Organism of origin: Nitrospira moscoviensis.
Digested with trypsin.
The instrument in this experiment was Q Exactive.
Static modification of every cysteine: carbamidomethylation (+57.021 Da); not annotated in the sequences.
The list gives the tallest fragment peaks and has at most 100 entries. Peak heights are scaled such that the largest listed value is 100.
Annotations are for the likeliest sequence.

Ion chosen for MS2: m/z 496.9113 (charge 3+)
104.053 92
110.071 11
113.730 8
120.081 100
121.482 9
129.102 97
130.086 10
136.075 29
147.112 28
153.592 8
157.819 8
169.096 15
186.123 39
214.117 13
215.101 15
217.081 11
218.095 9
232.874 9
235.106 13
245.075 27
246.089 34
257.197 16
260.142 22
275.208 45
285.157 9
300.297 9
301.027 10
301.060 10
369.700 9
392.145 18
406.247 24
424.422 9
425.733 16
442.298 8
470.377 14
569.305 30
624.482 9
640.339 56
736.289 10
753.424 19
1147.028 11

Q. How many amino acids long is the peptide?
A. 12 residues.

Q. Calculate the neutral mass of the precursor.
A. The value is 1487.712 Da, the product of (m/z − 1.00728) and 3.

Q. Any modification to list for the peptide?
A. No, nothing to report.

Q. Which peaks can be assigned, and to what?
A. y1 +K 147.112 | y2 +K 275.208 | y3 +M 406.247 | y4 +Y 569.305 | y4++ 285.157 | y5 +A 640.339 | y6 +L 753.424 | b2 +MN 246.089 | b6 736.289 | y1-H2O 129.102 | y1-NH3 130.086 | y2-H2O 257.197 | a2 218.095 | internal NV-CO 186.123 | internal NV 214.117 | internal VD 215.101 | internal DE-CO 217.081 | internal AY 235.106 | internal DE 245.075 | internal MK 260.142 | internal DEF 392.145 | imm(M) 104.053 | imm(F) 120.081 | imm(Y) 136.075

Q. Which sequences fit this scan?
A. MNVDEFLAYMKK (confident, 99%)

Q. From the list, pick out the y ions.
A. y1, y2, y3, y4, y5 and y6.

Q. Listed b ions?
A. b2 and b6.

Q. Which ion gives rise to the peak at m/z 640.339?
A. Peak m/z 640.339 -> y5: the last 5 residues (AYMKK), charge 1+.